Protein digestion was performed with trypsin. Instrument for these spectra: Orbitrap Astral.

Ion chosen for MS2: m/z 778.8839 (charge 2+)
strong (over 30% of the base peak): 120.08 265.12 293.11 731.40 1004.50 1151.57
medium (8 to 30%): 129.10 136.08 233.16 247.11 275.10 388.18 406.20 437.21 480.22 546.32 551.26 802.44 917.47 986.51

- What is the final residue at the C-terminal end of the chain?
  Lysine, K.

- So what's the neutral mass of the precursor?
  A neutral mass of 1555.753 Da follows from (m/z − 1.00728) × 2.

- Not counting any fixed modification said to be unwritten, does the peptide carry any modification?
  No, none.

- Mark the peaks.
  546.32 -> y5, 731.40 -> y7, 802.44 -> y8, 917.47 -> y9, 1004.50 -> y10, 1151.57 -> y11, 293.11 -> b2, 406.20 -> b3, 129.10 -> y1-18, 275.10 -> b2-18, 388.18 -> b3-18, 265.12 -> a2, 120.08 -> immonium F, 136.08 -> immonium Y

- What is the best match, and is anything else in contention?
  #1 EYIFSDAGQTNLAK [99%]

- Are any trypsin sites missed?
  No site was missed.